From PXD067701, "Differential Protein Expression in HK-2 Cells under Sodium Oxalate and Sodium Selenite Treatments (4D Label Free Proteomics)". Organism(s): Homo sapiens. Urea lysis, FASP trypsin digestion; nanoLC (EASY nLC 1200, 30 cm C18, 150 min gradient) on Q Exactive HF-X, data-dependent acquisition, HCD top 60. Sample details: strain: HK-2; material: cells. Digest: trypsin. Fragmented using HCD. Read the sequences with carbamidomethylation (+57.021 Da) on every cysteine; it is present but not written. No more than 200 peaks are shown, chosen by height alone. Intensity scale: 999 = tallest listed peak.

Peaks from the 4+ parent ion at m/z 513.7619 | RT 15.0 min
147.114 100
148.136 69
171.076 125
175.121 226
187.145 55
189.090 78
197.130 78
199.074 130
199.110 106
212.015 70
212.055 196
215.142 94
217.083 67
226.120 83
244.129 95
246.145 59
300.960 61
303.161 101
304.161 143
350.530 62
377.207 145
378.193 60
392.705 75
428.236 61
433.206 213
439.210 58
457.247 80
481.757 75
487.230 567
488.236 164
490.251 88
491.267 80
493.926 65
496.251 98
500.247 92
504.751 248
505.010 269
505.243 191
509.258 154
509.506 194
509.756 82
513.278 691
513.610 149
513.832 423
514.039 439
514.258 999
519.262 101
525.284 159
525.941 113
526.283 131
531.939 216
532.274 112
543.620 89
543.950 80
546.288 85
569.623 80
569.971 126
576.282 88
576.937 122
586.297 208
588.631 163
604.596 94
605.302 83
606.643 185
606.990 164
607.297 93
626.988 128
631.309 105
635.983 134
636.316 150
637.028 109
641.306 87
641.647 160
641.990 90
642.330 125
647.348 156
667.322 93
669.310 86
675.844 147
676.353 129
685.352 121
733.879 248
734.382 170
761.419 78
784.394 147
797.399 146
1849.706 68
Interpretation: ESEIDKATEHKHTLEER, probability 99%
Mods: none; Monoisotopic mass: 2050.9920 Da; Backbone bonds with an ion: 12 of 16; Order taken from the database: D5-K6, A7-E9, H10-K11
Labelled peaks:
ion	m/z
y1+	175.12
y2+	304.16
y3+	433.21
y4+	546.29
y5+	647.35
y6+	784.39
y6++	392.71
y8++	525.28
y11++	675.84
y13++	797.40
y13+++	531.94
y14+++	569.62
y16+++	641.65
b2+	217.08
y10-H2O++	631.31
y11-NH3++	667.32
b2-H2O+	199.07
a2+	189.09
prec-H2O++++	509.26
prec-NH3++++	509.51
int. TEHK	496.25
prec-NH3++++ isotope	509.76
y13+++ isotope	532.27